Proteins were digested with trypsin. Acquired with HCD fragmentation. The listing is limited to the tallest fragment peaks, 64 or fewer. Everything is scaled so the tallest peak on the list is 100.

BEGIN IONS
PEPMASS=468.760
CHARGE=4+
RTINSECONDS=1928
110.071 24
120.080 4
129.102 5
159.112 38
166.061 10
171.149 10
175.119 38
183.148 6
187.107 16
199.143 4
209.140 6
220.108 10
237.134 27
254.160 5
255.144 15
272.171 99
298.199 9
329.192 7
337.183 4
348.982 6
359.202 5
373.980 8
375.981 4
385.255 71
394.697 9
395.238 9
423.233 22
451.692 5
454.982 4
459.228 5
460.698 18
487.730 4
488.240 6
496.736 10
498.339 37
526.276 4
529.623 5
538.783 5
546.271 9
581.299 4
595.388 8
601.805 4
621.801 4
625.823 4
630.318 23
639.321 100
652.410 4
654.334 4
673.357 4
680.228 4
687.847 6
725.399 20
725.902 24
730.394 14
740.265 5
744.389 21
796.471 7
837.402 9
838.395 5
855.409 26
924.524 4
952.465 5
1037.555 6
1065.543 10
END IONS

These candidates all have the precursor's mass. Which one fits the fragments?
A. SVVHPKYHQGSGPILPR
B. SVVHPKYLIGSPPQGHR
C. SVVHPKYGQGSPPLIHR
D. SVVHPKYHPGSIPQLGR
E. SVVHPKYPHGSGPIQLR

Candidate A: SVVHPKYHQGSGPILPR.

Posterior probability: 99%
Marked peaks:
b12 2+: 639.32
y2: 272.17
y3: 385.26
a2: 159.11
y1: 175.12
y4: 498.34
internal VH: 237.13
y13 2+ isotope: 725.90
immonium H: 110.07
b12-H2O 2+: 630.32
b4: 423.23
b14 2+: 744.39
y13 2+: 725.40
b2: 187.11
y2-NH3: 255.14
internal VV-CO: 171.15
y5 2+: 298.20
a4: 395.24
y5: 595.39
y8: 796.47
internal VH-CO: 209.14
b13 2+: 687.85
y14 3+: 529.62
y2-H2O: 254.16
b9 2+: 538.78
b11-H2O 2+: 601.81
internal PKYHQ: 654.33
internal HPKY: 526.28
y6: 652.41
internal VV: 199.14
y9: 924.52